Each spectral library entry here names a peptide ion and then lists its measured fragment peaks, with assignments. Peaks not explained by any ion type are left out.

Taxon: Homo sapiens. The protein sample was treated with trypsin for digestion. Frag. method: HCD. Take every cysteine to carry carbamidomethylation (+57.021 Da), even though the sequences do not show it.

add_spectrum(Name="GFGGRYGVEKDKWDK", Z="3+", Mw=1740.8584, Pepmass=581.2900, msms=[(102.06, 18, "imm(E)"), (120.08, 70, "imm(F)"), (129.10, 100, "y1-H2O"), (130.09, 19, "y1-NH3"), (147.11, 20, "y1"), (159.09, 10, "imm(W)"), (177.10, 73, "a2"), (205.10, 10, "b2"), (244.13, 5, "y2-H2O"), (448.22, 12, "y3"), (562.29, 9, "y14^3"), (575.29, 4, "parent-H2O^3"), (576.31, 5, "y4"), (583.78, 9, "b11^2"), (673.33, 4, "y5-H2O"), (691.34, 15, "y5"), (695.33, 4, "b7"), (760.40, 8, "y13-H2O^2"), (760.88, 9, "y13-NH3^2"), (769.39, 45, "y13^2"), (798.38, 5, "b14^2"), (923.43, 6, "b9")])
ID confidence: 0.90